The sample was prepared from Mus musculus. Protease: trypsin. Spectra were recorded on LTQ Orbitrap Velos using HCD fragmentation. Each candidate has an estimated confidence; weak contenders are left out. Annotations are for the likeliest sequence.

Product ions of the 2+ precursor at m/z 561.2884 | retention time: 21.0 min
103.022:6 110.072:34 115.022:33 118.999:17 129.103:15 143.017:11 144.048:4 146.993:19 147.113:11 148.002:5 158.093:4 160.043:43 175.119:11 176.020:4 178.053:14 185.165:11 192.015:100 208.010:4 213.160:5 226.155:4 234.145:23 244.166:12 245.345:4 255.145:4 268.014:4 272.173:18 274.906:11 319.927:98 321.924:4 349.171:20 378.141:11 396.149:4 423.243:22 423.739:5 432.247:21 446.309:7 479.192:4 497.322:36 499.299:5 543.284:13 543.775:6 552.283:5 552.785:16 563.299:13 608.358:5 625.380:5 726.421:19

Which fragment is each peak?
[(497.322, "y4"), (110.072, "H immonium"), (423.243, "y7-H2O++"), (432.247, "y7++"), (726.421, "y6"), (272.173, "y2"), (175.119, "y1"), (378.141, "b3-H2O"), (423.739, "y7-NH3++"), (625.380, "y5"), (552.283, "parent-H2O++"), (608.358, "y5-NH3"), (479.192, "b4-H2O"), (396.149, "b3"), (255.145, "y2-NH3"), (158.093, "y1-NH3")]

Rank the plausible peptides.
EEHTQPKPR
P(correct): 99%

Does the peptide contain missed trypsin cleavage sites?
Zero missed sites.